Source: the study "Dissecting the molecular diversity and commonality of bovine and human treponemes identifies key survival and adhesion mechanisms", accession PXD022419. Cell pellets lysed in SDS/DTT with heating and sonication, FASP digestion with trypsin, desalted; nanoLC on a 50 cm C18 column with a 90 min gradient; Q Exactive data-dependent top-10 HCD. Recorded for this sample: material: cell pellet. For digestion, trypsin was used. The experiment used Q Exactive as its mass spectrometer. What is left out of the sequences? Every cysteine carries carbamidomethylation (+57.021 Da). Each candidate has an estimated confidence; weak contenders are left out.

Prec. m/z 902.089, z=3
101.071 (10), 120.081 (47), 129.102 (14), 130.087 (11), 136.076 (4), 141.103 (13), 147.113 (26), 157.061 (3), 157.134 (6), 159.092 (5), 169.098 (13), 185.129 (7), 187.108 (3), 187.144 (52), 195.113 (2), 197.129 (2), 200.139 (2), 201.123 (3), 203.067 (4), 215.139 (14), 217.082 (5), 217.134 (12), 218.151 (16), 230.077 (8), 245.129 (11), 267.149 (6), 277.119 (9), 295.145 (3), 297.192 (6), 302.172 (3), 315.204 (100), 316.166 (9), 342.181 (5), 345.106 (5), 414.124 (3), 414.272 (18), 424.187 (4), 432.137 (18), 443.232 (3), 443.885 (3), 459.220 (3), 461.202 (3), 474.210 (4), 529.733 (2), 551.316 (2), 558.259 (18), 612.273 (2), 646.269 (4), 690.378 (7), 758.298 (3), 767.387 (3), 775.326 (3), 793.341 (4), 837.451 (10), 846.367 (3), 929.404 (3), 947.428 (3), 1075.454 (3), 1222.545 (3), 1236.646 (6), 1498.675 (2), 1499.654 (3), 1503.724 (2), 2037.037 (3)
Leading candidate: TISDNDFPPFTDSSNTQFFEVPAK
ID confidence: 0.90
Monoisotopic mass: 2703.2340 Da; Share of listed intensity explained: 84%; Backbone bonds with an ion: 10 of 23; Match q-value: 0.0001; Observed mass: 2703.245 Da; Residues the ladder does not order: T1-I2, D4-D6, P8-Q17, F19-E20
Assignments: 101.071 is Q immonium, 120.081 is F immonium, 129.102 is y1-H2O, 130.087 is y1-NH3, 141.103 is internal-PA-CO, 147.113 is y1, 169.098 is internal-PA, 187.144 is a2, 195.113 is internal-PP, 197.129 is b2-H2O, 200.139 is y2-H2O, 201.123 is y2-NH3, 203.067 is internal-SD, 215.139 is b2, 217.082 is internal-TD, 217.134 is internal-FP-CO, 218.151 is y2, 230.077 is internal-DN, 245.129 is internal-FP, 267.149 is internal-FF-CO, 277.119 is internal-FE, 295.145 is internal-FF, 297.192 is y3-H2O, 302.172 is b3, 315.204 is y3, 342.181 is internal-FPP, 345.106 is internal-DND, 414.272 is y4, 424.187 is internal-FFE, 432.137 is internal-SDND, 443.232 is internal-PPFT, 461.202 is internal-PFTD, 558.259 is internal-PPFTD, 646.269 is b6, 690.378 is y6, 775.326 is b7-H2O, 793.341 is b7, 837.451 is y7